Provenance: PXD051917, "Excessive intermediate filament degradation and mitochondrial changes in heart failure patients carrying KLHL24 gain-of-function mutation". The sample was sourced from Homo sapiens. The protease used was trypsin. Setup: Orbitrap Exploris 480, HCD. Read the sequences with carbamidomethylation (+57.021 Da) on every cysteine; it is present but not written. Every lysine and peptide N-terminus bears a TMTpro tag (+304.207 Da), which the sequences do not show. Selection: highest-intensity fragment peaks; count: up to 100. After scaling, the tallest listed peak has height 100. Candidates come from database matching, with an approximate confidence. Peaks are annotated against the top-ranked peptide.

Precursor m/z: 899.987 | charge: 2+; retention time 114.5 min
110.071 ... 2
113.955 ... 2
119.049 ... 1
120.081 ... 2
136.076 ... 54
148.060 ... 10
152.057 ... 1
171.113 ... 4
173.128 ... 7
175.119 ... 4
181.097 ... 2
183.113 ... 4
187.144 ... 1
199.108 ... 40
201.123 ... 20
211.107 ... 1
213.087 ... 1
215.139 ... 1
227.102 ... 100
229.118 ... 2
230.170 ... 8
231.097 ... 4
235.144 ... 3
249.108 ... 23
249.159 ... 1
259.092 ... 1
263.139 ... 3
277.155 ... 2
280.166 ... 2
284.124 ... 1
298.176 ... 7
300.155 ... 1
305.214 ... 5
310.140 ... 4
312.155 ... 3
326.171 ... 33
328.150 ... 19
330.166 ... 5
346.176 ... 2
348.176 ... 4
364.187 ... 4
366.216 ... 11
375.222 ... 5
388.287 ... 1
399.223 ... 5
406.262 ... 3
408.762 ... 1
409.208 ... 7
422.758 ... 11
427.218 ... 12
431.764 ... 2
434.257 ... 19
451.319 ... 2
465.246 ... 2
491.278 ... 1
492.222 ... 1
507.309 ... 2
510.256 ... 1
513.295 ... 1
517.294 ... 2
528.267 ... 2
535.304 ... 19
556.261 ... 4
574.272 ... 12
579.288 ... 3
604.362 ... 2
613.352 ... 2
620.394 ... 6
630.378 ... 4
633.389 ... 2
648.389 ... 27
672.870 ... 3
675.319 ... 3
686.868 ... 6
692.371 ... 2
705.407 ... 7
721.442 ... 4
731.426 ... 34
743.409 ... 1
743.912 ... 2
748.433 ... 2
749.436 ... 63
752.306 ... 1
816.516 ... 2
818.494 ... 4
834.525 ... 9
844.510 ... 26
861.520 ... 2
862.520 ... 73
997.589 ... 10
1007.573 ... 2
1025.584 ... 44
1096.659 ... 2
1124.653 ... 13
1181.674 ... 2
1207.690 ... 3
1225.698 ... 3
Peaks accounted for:
| m/z | ion |
|---|---|
| 136.076 | imm Y |
| 148.060 | y1 |
| 171.113 | internal TP-CO |
| 173.128 | internal VT-CO |
| 181.097 | internal TP-H2O |
| 183.113 | internal VT-H2O |
| 187.144 | internal TL-CO |
| 199.108 | internal TP |
| 201.123 | internal VT |
| 211.107 | internal EV-H2O |
| 215.139 | internal TL |
| 227.102 | internal PE |
| 229.118 | internal EV |
| 231.097 | y2-H2O |
| 235.144 | internal YV-CO |
| 249.108 | y2 |
| 249.159 | internal LY-CO |
| 263.139 | internal YV |
| 277.155 | internal LY |
| 280.166 | internal VTP-H2O |
| 298.176 | internal VTP |
| 305.214 | tag ion |
| 310.140 | internal TPE-H2O |
| 326.171 | internal PEV |
| 328.150 | internal TPE |
| 330.166 | y3-H2O |
| 346.176 | internal YVT-H2O |
| 348.176 | y3 |
| 364.187 | internal YVT |
| 406.262 | a1 |
| 427.218 | internal VTPE |
| 434.257 | b1 |
| 507.309 | a2 |
| 517.294 | b2-H2O |
| 535.304 | b2 |
| 556.261 | y5-H2O |
| 574.272 | y5 |
| 620.394 | a3 |
| 630.378 | b3-H2O |
| 648.389 | b3 |
| 675.319 | y6 |
| 721.442 | a4 |
| 731.426 | b4-H2O |
| 749.436 | b4 |
| 834.525 | a5 |
| 844.510 | b5-H2O |
| 862.520 | b5 |
| 997.589 | a6 |
| 1007.573 | b6-H2O |
| 1025.584 | b6 |
| 1096.659 | a7 |
| 1124.653 | b7 |
| 1207.690 | b8-H2O |
| 1225.698 | b8 |
Sequences that fit:
- ETLTLYVTPEVTE: 0.99
PTMs: only the fixed ones; Molecular formula: C75[13C]7H132N14[15N]2O28; Calculated mass: 1797.9573 Da; Explained intensity: 86%; Bonds covered: 11 of 12; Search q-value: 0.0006; Species: Homo sapiens; Observed mass: 1797.959 Da; Order taken from the database: P9-E10